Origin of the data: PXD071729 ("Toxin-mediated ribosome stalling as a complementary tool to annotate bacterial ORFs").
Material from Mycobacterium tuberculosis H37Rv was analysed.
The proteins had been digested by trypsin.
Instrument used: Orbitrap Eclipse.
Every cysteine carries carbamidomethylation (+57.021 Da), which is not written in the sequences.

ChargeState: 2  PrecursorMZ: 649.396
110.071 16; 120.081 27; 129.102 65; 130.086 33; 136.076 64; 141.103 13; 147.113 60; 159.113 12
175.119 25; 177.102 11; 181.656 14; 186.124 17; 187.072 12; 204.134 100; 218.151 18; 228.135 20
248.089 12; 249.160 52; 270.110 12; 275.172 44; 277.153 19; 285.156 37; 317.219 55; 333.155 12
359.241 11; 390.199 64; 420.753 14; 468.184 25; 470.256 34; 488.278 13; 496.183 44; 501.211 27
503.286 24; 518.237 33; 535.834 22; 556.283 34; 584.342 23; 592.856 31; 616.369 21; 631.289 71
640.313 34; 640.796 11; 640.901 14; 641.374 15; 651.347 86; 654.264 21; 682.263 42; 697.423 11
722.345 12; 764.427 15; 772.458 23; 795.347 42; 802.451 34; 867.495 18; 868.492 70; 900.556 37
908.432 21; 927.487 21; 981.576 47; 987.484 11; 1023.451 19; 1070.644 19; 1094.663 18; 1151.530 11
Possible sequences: {"LNGLKENVIIGK": "99%"}
Modified residues: none; Monoisotopic mass: 1296.7765 Da; Intensity explained: 35%; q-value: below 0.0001; Protein: DNA-directed RNA polymerase subunit beta' (rpoC, P9WGY7); Species: Mycobacterium tuberculosis
Fragment annotation: y1-H2O = 129.102 | y1-NH3 = 130.086 | y1 = 147.113 | y2-H2O = 186.124 | y2 = 204.134 | b2 = 228.135 | b3 = 285.156 | y3 = 317.219 | y10^2 = 535.834 | y11-NH3^2 = 584.342 | y11^2 = 592.856 | y7 = 772.458 | b8 = 868.492 | y8 = 900.556 | b9 = 981.576 | b10 = 1094.663
Probably mixed in: ADGDHWILNGAK, 2+, precursor 648.82. Ions: b2 = 187.072 | y2 = 218.151 | y3 = 275.172 | b5 = 496.183 | b6 = 682.263 | b7 = 795.347 | b8 = 908.432